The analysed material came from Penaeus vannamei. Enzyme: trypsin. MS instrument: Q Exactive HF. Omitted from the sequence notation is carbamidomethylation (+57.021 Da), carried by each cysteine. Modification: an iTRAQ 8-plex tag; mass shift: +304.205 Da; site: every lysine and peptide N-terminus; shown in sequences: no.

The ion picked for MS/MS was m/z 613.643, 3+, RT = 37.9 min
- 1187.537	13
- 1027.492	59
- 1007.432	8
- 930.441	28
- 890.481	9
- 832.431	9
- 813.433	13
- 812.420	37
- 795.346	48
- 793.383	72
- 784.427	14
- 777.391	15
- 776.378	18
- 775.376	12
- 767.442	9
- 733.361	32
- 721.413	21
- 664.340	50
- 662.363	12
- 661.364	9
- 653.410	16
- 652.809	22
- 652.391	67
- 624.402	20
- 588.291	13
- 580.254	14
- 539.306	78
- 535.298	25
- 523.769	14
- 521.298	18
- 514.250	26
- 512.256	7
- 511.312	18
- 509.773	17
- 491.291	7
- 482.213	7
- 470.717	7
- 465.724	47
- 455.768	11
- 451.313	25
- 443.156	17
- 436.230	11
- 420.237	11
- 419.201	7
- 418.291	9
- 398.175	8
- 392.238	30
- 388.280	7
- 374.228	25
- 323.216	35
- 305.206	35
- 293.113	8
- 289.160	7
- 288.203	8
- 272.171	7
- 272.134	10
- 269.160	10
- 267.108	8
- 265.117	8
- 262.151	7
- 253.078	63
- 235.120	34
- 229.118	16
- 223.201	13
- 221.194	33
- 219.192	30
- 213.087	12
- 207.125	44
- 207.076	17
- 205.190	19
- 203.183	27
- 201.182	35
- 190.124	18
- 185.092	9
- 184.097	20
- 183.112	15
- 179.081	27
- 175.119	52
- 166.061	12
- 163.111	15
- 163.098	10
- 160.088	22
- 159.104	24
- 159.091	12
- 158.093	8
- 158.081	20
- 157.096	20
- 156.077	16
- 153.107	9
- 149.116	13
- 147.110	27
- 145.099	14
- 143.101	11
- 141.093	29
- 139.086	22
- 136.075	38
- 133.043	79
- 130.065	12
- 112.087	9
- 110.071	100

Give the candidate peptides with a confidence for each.
* SFLCPHEEVFNR (prob. 99%)

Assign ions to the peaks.
Imm-H 110.071
Imm-R-NH3 112.087
Imm-C(cam) 133.043
y(1)-NH3 158.093
y(1) 175.119
y(2)-NH3 272.134
y(2) 289.160
b(1) 392.238
y(3)-NH3 419.201
y(3) 436.230
y(7)++ 465.724
a(2) 511.312
y(8)++ 514.250
b(2)-H2O 521.298
b(6)++ 523.769
y(4) 535.298
b(2) 539.306
b(7)++ 588.291
a(3) 624.402
b(3) 652.391
b(8)++ 652.809
y(5) 664.340
y(6)-H2O 775.376
a(4) 784.427
y(6) 793.383
b(4) 812.420
y(7) 930.441
y(8) 1027.492
y(9) 1187.537

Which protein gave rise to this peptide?
Peritrophin-44-like protein (C7M84_008578, A0A423T995), residues 191 to 202; the same sequence is also encoded elsewhere (other genes: 1).

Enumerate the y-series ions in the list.
y1, y2, y3, y4, y5, y6, y7, y8 and y9.

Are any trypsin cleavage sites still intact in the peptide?
There are none.